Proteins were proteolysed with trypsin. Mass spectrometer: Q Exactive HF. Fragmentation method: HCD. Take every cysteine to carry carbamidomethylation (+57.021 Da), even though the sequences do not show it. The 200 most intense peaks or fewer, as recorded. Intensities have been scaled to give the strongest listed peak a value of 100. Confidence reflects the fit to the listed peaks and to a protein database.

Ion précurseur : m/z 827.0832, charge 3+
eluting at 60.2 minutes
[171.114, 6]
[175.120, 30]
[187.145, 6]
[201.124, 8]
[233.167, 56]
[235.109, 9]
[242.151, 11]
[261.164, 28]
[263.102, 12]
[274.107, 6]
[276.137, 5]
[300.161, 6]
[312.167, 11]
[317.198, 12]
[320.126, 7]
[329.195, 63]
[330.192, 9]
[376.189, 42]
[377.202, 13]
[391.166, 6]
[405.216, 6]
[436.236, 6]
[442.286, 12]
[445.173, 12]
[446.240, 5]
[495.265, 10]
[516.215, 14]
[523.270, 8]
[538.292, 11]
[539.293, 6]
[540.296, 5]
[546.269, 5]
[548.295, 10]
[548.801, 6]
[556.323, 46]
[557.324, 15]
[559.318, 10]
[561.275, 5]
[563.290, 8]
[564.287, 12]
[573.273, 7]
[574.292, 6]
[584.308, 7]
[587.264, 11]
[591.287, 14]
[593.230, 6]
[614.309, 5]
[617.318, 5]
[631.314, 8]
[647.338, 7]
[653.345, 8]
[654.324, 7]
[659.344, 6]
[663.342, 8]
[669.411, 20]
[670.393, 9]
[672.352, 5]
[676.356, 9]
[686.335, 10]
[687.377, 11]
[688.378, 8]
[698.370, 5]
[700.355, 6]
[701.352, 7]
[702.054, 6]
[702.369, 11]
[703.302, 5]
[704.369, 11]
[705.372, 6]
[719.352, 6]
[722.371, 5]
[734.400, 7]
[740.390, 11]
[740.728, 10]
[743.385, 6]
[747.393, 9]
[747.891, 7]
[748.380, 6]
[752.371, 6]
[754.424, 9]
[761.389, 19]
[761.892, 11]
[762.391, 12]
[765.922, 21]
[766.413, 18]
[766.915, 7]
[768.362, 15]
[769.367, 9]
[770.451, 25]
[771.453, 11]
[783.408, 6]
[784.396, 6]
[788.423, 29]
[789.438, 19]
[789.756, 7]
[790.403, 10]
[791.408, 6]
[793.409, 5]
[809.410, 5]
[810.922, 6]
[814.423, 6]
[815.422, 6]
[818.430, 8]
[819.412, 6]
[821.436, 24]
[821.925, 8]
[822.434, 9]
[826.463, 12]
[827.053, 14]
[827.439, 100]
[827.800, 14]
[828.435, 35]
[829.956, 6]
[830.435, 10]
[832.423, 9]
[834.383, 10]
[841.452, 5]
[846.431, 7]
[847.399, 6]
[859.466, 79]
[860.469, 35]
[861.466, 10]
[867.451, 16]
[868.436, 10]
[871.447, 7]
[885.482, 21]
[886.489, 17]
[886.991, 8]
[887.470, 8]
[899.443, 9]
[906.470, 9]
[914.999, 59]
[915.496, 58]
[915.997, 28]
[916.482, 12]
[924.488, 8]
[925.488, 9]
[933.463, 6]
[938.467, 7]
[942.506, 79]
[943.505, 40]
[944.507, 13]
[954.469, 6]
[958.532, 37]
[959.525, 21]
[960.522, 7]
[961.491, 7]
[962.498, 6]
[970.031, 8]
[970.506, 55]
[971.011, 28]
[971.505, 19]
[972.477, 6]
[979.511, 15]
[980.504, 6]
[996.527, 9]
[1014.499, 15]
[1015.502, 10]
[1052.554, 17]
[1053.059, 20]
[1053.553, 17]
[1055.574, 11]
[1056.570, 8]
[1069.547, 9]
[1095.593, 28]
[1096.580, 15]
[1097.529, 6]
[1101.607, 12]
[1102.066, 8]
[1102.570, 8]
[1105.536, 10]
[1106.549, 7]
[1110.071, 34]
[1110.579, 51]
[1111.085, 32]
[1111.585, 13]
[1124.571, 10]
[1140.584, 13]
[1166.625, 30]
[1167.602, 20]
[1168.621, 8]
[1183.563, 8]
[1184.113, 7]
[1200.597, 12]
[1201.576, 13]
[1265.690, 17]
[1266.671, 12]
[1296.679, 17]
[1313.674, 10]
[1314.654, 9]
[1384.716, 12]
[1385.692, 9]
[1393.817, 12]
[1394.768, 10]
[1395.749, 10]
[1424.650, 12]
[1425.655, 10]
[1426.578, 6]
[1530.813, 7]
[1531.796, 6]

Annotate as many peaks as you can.
175.12 = y1, 242.15 = b3, 274.11 = int. TGD, 312.17 = y3-17, 320.13 = int. GDF, 329.20 = y3, 405.22 = b4, 442.29 = y4, 556.32 = y5, 557.32 = y5 13C, 563.29 = a6, 573.27 = b6-18, 591.29 = b6, 669.41 = y6, 704.37 = b7, 705.37 = b7 13C, 743.39 = b8-18, 761.39 = b8, 762.39 = b8 13C, 770.45 = y7, 771.45 = y7 13C, 784.40 = y23^3, 814.42 = b9-18, 815.42 = b9-18 13C, 832.42 = b9, 885.48 = y8, 886.49 = y8 13C, 924.49 = y9-18, 925.49 = y9-17, 933.46 = b10, 942.51 = y9, 943.51 = y9 13C, 944.51 = y9 13C2, 972.48 = b11-18, 1055.57 = y10, 1056.57 = y10 13C, 1105.54 = b12, 1106.55 = b12 13C, 1424.65 = b15, 1425.66 = b15 13C

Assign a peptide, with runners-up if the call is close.
AGLYGEIGATGDFGDIGDTINLPGR (prob. 99%)